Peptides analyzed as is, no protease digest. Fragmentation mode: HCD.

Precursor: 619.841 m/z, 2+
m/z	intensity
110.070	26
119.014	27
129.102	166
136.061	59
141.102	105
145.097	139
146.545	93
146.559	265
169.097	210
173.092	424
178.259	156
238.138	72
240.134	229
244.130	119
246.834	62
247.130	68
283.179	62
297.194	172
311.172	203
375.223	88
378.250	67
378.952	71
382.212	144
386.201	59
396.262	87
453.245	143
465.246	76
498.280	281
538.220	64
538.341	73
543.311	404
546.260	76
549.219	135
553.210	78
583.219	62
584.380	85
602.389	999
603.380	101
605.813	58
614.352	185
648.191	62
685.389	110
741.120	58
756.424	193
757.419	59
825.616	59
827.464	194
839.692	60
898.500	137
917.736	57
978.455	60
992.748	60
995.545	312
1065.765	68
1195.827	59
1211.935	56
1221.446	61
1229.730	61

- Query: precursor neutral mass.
  Evaluating 2 × (m/z − 1.00728) gives 1237.667 Da.

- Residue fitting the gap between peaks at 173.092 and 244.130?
  The residue mass of alanine (A) is 71.037, which matches the gap of 71.038.

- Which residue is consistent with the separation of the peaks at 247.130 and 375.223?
  The interval measures 128.093 and matches lysine (K), residue mass 128.095.

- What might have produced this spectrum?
  TAAPAAAAAPAKVE
How sure: very high

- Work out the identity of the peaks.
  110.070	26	?
119.014	27	?
129.102	166	?
136.061	59	?
141.102	105	?
145.097	139	a2
146.545	93	?
146.559	265	?
169.097	210	?
173.092	424	b2
178.259	156	?
238.138	72	?
240.134	229	internal-AAP
244.130	119	b3
246.834	62	?
247.130	68	y2
283.179	62	?
297.194	172	internal-PAK
311.172	203	internal-AAPA
375.223	88	y3
378.250	67	?
378.952	71	?
382.212	144	internal-PAAAA
386.201	59	?
396.262	87	internal-PAKV
453.245	143	internal-PAAAAA
465.246	76	b6-H2O
498.280	281	y11^2
538.220	64	?
538.341	73	?
543.311	404	y5
546.260	76	?
549.219	135	?
553.210	78	?
583.219	62	?
584.380	85	?
602.389	999	?
603.380	101	?
605.813	58	?
614.352	185	y6
648.191	62	?
685.389	110	y7
741.120	58	?
756.424	193	y8
757.419	59	?
825.616	59	?
827.464	194	y9
839.692	60	?
898.500	137	y10
917.736	57	?
978.455	60	?
992.748	60	?
995.545	312	y11
1065.765	68	?
1195.827	59	?
1211.935	56	?
1221.446	61	?
1229.730	61	?

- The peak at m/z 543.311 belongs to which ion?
  The peak at m/z 543.311 is assigned to y5, which represents the last 5 residues (PAKVE), charge 1+.

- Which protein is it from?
  Putative ribosomal protein uL10-like (RPLP0P6, Q8NHW5), residues 286 to 299 (other genes whose proteins hold it: 1).

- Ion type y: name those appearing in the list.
  y2, y3, y5, y6, y7, y8, y9, y10 and y11.